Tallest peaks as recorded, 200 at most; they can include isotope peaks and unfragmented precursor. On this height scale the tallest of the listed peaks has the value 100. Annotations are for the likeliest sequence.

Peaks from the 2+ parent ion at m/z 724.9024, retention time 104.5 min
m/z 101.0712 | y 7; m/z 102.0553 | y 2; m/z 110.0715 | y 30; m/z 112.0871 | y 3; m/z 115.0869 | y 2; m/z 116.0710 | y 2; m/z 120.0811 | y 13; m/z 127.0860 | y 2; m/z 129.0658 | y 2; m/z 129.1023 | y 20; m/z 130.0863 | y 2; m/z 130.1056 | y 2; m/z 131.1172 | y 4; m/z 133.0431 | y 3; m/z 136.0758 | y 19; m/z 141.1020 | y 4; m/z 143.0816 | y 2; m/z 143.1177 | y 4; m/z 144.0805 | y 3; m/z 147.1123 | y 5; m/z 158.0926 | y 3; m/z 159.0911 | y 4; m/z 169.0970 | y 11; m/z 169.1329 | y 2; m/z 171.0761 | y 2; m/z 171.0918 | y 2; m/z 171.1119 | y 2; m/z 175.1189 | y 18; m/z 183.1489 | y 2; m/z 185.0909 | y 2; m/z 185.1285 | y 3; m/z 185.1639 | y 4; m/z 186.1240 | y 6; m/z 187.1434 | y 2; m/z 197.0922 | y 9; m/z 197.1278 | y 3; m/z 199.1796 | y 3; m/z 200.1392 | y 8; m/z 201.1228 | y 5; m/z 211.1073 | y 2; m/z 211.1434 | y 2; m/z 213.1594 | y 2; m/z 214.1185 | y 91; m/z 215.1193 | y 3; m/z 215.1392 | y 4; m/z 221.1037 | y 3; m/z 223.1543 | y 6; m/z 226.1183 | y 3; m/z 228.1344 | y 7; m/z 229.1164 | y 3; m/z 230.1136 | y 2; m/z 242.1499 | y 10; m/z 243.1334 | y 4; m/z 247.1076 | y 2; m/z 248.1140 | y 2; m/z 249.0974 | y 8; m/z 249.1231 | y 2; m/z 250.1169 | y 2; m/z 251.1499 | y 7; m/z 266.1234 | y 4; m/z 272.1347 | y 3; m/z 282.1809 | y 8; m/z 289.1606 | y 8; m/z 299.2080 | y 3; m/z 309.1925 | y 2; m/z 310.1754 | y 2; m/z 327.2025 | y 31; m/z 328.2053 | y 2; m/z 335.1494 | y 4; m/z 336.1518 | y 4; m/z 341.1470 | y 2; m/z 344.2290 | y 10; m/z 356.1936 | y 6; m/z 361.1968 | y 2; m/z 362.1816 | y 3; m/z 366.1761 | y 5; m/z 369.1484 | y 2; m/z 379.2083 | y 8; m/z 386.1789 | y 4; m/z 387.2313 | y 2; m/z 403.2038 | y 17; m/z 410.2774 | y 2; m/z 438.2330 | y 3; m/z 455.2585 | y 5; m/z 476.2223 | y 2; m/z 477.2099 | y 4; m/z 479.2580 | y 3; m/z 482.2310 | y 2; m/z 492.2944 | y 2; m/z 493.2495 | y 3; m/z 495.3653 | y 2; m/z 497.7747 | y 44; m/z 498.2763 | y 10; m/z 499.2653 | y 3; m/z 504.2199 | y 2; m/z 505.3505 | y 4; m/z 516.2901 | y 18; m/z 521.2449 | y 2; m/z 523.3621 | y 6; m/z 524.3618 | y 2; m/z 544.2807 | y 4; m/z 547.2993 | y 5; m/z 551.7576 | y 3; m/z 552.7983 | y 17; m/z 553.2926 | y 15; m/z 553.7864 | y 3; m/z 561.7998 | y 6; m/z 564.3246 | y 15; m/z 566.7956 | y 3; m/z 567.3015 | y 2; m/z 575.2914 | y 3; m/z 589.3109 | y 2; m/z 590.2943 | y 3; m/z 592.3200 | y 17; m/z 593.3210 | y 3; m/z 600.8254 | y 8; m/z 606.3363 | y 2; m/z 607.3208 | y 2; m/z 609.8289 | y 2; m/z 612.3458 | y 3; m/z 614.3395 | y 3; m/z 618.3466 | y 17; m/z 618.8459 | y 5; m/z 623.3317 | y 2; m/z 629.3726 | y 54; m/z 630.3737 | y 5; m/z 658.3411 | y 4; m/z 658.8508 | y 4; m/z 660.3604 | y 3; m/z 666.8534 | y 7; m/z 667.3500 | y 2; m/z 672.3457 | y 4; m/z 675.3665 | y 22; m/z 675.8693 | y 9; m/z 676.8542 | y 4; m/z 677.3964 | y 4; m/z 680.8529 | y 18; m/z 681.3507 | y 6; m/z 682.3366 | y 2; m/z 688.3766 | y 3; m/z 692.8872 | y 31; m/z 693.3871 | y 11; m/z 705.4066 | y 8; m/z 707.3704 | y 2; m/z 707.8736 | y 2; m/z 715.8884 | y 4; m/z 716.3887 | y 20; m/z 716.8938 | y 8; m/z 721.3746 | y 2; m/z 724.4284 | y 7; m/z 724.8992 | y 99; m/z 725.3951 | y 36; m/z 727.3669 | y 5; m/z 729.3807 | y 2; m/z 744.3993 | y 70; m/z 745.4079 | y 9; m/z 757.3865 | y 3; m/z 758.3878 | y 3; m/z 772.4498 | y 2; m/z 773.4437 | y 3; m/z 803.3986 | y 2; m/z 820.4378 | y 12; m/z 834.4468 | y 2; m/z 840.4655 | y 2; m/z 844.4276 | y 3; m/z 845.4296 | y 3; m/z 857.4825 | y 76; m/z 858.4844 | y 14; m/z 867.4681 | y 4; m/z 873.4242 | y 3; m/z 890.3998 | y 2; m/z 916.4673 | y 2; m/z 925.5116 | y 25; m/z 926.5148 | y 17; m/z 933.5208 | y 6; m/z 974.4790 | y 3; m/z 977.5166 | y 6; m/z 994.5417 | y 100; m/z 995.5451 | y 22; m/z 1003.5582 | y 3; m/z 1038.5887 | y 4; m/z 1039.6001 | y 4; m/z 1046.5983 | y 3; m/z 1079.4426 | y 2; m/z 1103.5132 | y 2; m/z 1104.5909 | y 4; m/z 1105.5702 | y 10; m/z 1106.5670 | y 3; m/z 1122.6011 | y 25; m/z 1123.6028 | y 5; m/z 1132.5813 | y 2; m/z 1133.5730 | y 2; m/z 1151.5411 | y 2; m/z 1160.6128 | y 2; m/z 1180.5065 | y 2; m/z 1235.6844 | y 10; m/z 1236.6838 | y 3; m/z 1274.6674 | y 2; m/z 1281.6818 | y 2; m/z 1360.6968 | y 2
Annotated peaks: 994.5417 y8, 724.8992 prec^2+, 214.1185 b2, 857.4825 y7, 744.3993 y6, 629.3726 y5, 497.7747 y8^2+, 725.3951 prec^2+ M+1, 327.2025 b3, 110.0715 imm. H, 1122.6011 y9, 675.3665 y11^2+, 995.5451 y8 M+1, 716.3887 prec-17^2+, 175.1189 y1, 516.2901 y4, 618.3466 y10^2+, 552.7983 y9-18^2+, 592.3200 b5, 403.2038 y3, 564.3246 a5, 553.2926 y9-17^2+, 858.4844 y7 M+1, 820.4378 b7, 1235.6844 y10, 242.1499 int(LQ), 1105.5702 y9-17, 498.2763 y4-18, 675.8693 y11^2+ M+1, 197.0922 b2-17, 745.4079 y6 M+1, 200.1392 int(NL-28), 379.2083 int(LQH), 716.8938 prec-17^2+ M+1, 705.4066 b6, 289.1606 y2, 101.0712 imm. Q, 251.1499 int(HL), 228.1344 int(NL), 666.8534 y11-17^2+, 356.1936 int(NLQ), 977.5166 y8-17, 933.5208 b8, 561.7998 y9^2+, 186.1240 a2, 223.1543 int(HL-28), 455.2585 b4, 630.3737 y5 M+1, 366.1761 int(HLD), 1123.6028 y9 M+1, 201.1228 int(LD-28), 727.3669 y6-17, 618.8459 y10^2+ M+1, 1104.5909 y9-18, 386.1789 y3-17, 266.1234 int(QH), 493.2495 int(NLQH), 272.1347 y2-17, 112.0871 imm. R-17, 612.3458 y5-17, 299.2080 a3, 1046.5983 b9, 1236.6838 y10 M+1, 158.0926 y1-17, 1106.5670 y9-17 M+1, 479.2580 int(HLDL), 499.2653 y4-17, 593.3210 b5 M+1, 575.2914 b5-17, 229.1164 int(LD), 215.1193 b2 M+1, 688.3766 b6-17, 438.2330 b4-17, 310.1754 b3-17, 328.2053 b3 M+1, 609.8289 y10-17^2+, 667.3500 y11-17^2+ M+1, 492.2944 int(LQHL), 309.1925 b3-18, 803.3986 b7-17
Best candidate: VNLQHLDLLNNR (confident)
PTMs: none
Formula: C62H105N21O19
Calculated mass: 1447.7896 Da
Precursor error: +0.5 ppm
Share of listed intensity explained: 70%
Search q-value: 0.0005
Protein match: Leucine-rich repeat-containing protein 59 (Lrrc59, Q922Q8)
Position in protein: 85-96
Precursor neutral mass: 1447.790 Da
Order not fixed by the main ion series: none

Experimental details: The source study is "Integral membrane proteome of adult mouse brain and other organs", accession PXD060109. The sample was obtained from Mus musculus. Recorded for this sample: genotype: wild type; material: intestine; extract: integral membrane fraction (carbonate-extracted); time: adult. Digestion was done with trypsin.